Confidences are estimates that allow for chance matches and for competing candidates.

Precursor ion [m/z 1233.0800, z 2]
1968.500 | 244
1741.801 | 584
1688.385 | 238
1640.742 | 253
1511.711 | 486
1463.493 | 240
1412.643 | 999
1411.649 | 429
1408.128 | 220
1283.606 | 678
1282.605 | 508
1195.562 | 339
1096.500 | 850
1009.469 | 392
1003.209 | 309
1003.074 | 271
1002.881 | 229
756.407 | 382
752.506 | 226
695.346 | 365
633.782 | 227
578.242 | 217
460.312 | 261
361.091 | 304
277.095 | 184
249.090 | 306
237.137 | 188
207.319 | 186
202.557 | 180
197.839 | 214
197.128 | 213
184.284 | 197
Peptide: ITVYTM(+15.99)TEVESVSGQEGNYSVR - 90%
Modified residues: oxidation on M6
Elemental formula: C104H165N27O40S
Precursor mass error: +1.1 ppm
Matched intensity: 35%
Bond coverage: 6 of 21
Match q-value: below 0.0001
Organism: Chlorobaculum tepidum
Stretches of unproven order: I1-V9, G14-E16, G17-R22
Annotation: y10 = 1096.500; y12 isotope = 1283.606; y12 = 1282.605; y13 = 1411.649; y9 = 1009.469; y6 = 695.346; y11 = 1195.562; b2-H2O = 197.128

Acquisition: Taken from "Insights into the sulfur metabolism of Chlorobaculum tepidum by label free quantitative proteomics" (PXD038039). The origin of the sample is Chlorobaculum tepidum TLS. Sample conditions: material: whole cell lysate; time: 20 hours post incubation. For digestion, trypsin was used. Method used for fragmentation: HCD.